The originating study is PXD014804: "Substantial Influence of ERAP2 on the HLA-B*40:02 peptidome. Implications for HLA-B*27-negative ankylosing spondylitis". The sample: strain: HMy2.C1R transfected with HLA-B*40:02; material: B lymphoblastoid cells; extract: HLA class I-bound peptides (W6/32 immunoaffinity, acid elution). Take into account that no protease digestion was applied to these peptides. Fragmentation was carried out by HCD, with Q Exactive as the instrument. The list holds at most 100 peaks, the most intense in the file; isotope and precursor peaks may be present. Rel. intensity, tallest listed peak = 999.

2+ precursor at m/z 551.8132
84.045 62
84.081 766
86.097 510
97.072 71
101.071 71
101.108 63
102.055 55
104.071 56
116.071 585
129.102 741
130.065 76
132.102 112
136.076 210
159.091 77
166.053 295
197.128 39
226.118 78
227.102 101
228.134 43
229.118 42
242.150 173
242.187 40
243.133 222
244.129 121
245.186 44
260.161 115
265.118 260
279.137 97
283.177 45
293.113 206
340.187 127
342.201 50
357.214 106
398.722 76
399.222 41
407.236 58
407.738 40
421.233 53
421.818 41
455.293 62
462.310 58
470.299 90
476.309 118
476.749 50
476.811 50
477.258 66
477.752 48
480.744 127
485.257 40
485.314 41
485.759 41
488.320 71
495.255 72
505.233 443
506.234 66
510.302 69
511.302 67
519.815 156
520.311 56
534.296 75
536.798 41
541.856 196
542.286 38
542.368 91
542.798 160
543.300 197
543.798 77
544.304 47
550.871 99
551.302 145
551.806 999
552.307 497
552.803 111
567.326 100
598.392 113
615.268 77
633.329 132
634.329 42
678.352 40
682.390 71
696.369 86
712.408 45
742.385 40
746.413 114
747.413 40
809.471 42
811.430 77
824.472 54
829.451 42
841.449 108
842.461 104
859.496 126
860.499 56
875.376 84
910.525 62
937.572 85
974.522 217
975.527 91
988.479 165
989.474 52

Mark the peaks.
84.081: imm. K-NH3
86.097: imm. L/I
505.233: y4
166.053: y1
974.522: y8
543.300: precursor-NH3^2
519.815: precursor-CH4SO^2
633.329: y5
340.187: b3-NH3
859.496: y7
244.129: b2
746.413: y6
598.392: b5
357.214: b3
227.102: b2-NH3
279.137: y2
975.527: y8 iso1
470.299: b4
937.572: b8
226.118: b2-H2O
543.798: precursor-NH3^2 iso1
506.234: y4 iso1
101.108: a1
84.045: imm. E-H2O
910.525: y8-CH4SO
860.499: y7 iso1
102.055: imm. E
342.201: int DIL
544.304: precursor-NH3^2 iso2
634.329: y5 iso1
747.413: y6 iso1

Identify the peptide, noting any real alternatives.
KDILKPEIM(+15.99)
Confidence: almost certain

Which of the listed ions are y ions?
y1, y2, y4, y5, y6, y7 and y8.

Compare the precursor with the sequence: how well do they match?
m/z (calc) = 551.8125; error = +1.3 ppm.

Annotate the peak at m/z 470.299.
What appears at m/z 470.299 is b4, namely the first 4 residues (KDIL), charge 1+.